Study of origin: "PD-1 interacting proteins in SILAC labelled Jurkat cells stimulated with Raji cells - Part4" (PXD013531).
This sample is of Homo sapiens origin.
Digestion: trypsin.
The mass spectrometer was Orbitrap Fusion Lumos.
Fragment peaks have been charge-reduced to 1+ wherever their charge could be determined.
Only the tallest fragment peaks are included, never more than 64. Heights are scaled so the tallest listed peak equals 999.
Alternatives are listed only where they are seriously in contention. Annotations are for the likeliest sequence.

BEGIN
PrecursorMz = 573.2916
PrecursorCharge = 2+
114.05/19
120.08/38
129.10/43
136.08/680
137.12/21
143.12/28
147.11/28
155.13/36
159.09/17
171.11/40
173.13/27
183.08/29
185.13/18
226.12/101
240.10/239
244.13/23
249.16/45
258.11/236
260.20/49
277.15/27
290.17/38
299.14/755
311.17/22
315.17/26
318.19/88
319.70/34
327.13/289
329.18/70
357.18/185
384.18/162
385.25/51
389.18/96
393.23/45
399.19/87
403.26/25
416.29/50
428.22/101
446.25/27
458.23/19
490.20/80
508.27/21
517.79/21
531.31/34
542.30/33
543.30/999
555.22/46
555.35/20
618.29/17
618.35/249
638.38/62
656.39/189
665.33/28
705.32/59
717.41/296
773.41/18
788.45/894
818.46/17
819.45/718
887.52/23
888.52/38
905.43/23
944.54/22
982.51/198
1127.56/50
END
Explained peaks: y1 = 155.13; y2 = 318.19; y3 = 446.25; y4 = 543.30; y5 = 656.39; y6 = 819.45; y7 = 982.51; b2 = 327.13; b3 = 490.20; y1-H2O = 137.12; a2 = 299.14; PQ internal = 226.12; YI-CO internal = 249.16; YI internal = 277.15; PQY internal = 389.18; immonium Y = 136.08
Sequence: YYYIPQYK[Label:13C(6)15N(2)]
Confidence in the match: confident, 99%
Mods: a heavy SILAC label on K8
Chemical formula: C52[13C]6H76N8[15N]2O14
Error: +0.2 ppm
Explained intensity: 54%
Backbone bonds with an ion: 7 of 7
Neutral mass: 1144.569 Da